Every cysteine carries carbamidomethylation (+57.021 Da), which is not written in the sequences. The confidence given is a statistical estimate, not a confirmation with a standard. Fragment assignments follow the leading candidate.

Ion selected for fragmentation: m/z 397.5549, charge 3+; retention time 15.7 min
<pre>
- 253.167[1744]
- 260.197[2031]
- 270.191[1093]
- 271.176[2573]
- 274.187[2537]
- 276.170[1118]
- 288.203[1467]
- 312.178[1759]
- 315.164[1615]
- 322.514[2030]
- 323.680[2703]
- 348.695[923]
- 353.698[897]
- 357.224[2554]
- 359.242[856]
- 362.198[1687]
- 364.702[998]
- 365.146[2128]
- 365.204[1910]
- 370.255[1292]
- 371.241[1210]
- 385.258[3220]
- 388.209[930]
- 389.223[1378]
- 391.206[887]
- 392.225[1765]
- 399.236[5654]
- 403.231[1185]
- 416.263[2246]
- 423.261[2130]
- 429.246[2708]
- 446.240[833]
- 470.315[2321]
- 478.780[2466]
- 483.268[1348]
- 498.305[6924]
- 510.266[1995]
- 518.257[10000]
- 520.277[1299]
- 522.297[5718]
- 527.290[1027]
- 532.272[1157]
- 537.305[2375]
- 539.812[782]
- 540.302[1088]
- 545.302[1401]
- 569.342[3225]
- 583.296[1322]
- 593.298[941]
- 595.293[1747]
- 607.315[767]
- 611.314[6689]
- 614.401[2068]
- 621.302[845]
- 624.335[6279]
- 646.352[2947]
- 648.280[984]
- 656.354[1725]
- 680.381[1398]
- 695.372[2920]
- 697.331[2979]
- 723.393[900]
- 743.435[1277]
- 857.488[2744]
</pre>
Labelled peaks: y_3-NH3 (399.236) | b_7 (646.352) | y_8 (857.488) | y_8^2 (429.246) | y_2-NH3 (271.176) | y_9^2 (478.780) | y_3 (416.263) | y_2 (288.203) | y_4 (545.302) | y_4-H2O (527.290)
Putative peptide: SFVALGAEQLR
Est. probability: 98%
Mods: none
Monoisotopic mass: 1189.6455 Da
Explained intensity: 18%
Bonds covered: 5 of 10
Species: Myxococcus xanthus
Measured neutral mass: 1189.643 Da
Likely also present: IREVASNYLK (3+), giving y_2 (260.197) | b_2 (270.191) | y_3 (423.261) | b_4 (498.305) | y_4 (537.305) | b_5 (569.342) | y_5 (624.335) | y_6 (695.372)

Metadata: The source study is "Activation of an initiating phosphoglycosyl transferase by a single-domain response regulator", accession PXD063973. Derived from Myxococcus xanthus DK 1622. Sample conditions: strain: DK1622 background; material: cells. Proteins were cut into peptides with trypsin. The peptide ions were fragmented by HCD; the mass spectrometer was Orbitrap Exploris 480.